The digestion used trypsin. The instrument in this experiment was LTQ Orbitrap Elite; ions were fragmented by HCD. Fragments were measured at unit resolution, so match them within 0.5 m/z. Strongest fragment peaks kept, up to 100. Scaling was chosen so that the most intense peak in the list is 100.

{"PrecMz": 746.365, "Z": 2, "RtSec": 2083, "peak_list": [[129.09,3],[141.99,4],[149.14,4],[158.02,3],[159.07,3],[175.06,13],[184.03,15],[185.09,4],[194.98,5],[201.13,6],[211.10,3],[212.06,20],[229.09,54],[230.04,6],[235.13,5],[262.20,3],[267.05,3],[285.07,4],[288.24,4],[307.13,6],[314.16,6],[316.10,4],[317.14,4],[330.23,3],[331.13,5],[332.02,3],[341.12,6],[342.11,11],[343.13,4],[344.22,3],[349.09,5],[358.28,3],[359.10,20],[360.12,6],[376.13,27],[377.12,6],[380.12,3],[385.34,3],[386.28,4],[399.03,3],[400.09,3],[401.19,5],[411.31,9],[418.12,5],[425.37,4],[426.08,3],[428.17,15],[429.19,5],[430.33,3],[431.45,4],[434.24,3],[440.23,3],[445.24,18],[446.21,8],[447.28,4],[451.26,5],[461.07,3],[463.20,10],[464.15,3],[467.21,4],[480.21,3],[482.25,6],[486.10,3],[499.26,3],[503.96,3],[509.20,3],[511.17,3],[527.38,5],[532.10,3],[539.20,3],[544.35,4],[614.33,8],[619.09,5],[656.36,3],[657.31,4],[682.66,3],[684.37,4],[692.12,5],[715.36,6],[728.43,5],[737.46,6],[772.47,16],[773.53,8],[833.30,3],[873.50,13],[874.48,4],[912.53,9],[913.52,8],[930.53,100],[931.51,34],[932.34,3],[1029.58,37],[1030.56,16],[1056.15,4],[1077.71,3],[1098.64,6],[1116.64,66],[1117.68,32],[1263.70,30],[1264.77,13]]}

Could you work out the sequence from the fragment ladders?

Precursor at m/z 746.365 and 2+, hence neutral mass 1490.715 Da.

y series, read from the C-terminus, beginning at water plus a proton (19.018):
y1 175.06: +156.04 = R
y2 288.24: +113.18 = L/I
y3 451.26: +163.02 = Y
y4 614.33: +163.07 = Y
y5 715.36: +101.03 = T
y6 772.47: +57.11 = G
y7 873.50: +101.03 = T
y8 930.53: +57.03 = G
y9 1029.58: +99.05 = V
y10 1116.64: +87.06 = S
y11 1263.70: +147.06 = F
Gap between the last y ion and the whole peptide (MH+): 228.02 = a gap, perhaps D + L/I, or E + V, or M + P, or N + N

With a proton (1.007) as the starting point, the b ladder from the N-terminus reads:
b2 229.09: +228.08 = a gap, perhaps D + L/I, or E + V, or M + P, or N + N
b3 376.13: +147.04 = F
b4 463.20: +87.07 = S

Combined: [gap 228.08]FSVGTGTYYLR. These steps give only the mass of each gap. Mass does not tell L from I, so L stands for either.

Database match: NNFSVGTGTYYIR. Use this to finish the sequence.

- NN: calculated 228.086, observed 228.08
Whole peptide: calculated 1490.715 Da, measured 1490.715.

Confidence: firm
Peak assignments: 175.06 is y(1), 201.13 is a(2), 211.10 is b(2)-H2O, 212.06 is b(2)-NH3, 229.09 is b(2), 288.24 is y(2), 358.28 is b(3)-H2O, 359.10 is b(3)-NH3, 360.12 is b(3)-NH3 isotope, 376.13 is b(3), 377.12 is b(3) isotope, 428.17 is y(7)-H2O++, 434.24 is y(3)-NH3, 445.24 is b(4)-H2O, 451.26 is y(3), 463.20 is b(4), 464.15 is b(4) isotope, 544.35 is b(5)-H2O, 614.33 is y(4), 715.36 is y(5), 772.47 is y(6), 773.53 is y(6) isotope, 873.50 is y(7), 874.48 is y(7) isotope, 912.53 is y(8)-H2O, 930.53 is y(8), 931.51 is y(8) isotope, 1029.58 is y(9), 1030.56 is y(9) isotope, 1098.64 is y(10)-H2O, 1116.64 is y(10), 1117.68 is y(10) isotope, 1263.70 is y(11), 1264.77 is y(11) isotope